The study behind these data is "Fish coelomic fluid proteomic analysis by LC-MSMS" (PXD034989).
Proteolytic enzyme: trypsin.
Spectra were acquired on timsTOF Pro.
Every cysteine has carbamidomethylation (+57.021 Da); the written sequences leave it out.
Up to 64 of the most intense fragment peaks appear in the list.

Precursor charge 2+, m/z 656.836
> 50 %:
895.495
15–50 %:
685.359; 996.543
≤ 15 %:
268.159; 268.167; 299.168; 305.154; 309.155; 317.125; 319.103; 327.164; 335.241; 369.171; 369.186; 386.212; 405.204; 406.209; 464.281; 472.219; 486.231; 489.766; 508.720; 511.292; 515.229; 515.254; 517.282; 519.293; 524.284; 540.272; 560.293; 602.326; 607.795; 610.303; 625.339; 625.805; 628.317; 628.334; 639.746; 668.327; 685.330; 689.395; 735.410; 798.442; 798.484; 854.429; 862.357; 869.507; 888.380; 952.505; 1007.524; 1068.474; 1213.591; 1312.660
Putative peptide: VGCTPLGIENPR - 0.99
Mods: only the fixed ones
Calculated mass: 1311.6605 Da
Matched intensity: 77%
Backbone bonds with an ion: 8 of 11
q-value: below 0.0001
Explained peaks: 317.125 b3; 319.103 int(GCT); 369.186 y3-NH3; 386.212 y3; 472.219 int(CTPL); 489.766 y9-H2O 2+; 515.229 b5; 515.254 y4; 610.303 b6-H2O; 628.334 y5; 668.327 y6-NH3; 685.330 b7; 685.359 y6; 798.442 y7; 895.495 y8; 996.543 y9; 1213.591 y11; 1312.660 precursor